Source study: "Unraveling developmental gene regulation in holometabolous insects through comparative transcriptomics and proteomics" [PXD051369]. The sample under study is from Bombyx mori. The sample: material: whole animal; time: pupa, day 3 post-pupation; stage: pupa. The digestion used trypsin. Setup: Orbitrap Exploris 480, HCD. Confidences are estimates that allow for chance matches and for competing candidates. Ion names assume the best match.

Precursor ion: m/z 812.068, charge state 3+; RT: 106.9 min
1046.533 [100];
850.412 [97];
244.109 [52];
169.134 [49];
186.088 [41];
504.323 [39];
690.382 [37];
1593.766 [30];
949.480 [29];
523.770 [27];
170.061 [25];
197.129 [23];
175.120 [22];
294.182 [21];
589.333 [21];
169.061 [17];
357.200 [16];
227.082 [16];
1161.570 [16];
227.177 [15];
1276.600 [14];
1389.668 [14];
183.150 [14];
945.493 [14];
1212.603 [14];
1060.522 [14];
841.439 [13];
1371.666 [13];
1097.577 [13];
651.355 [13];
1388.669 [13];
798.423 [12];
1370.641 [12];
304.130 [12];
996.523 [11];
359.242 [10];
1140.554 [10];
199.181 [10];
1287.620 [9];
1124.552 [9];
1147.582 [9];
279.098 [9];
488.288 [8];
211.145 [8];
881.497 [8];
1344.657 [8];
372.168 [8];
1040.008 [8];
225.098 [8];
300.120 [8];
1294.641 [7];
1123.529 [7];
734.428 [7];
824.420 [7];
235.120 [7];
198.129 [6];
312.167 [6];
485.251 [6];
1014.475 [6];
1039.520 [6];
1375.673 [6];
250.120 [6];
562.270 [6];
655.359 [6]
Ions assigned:
* 175.12 = y1 +R
* 359.24 = y3 +LA
* 488.29 = y4 +E
* 589.33 = y5 +T
* 690.38 = y6 +T
* 850.41 = y7 +C[Carbamidomethyl]
* 949.48 = y8 +V
* 1046.53 = y9 +P
* 523.77 = y9²⁺
* 1147.58 = y10 +T
* 1294.64 = y11 +F
* 1593.77 = y14 +PSD
* 1124.55 = y20²⁺
* 244.11 = b2 +WG
* 841.44 = b7
* 1140.55 = b10 +PSD
* 1287.62 = b11 +F
* 1388.67 = b12 +T
* 169.13 = internal PV-CO
* 197.13 = internal PV
* 199.18 = internal IL-CO
* 225.10 = internal SH
* 227.18 = internal IL
* 235.12 = internal HP
* 300.12 = internal PSD
* 372.17 = internal FSH
* 485.25 = internal LFSH
* 1389.67 = b12 isotope
Plausible peptides:
#1 WGILFSHPSDFTPVC[Carbamidomethyl]TTELAR (prob. 99%)
PTMs: carbamidomethylation on C15 | Molecular formula: C111H164N28O32S | Explained intensity: 59%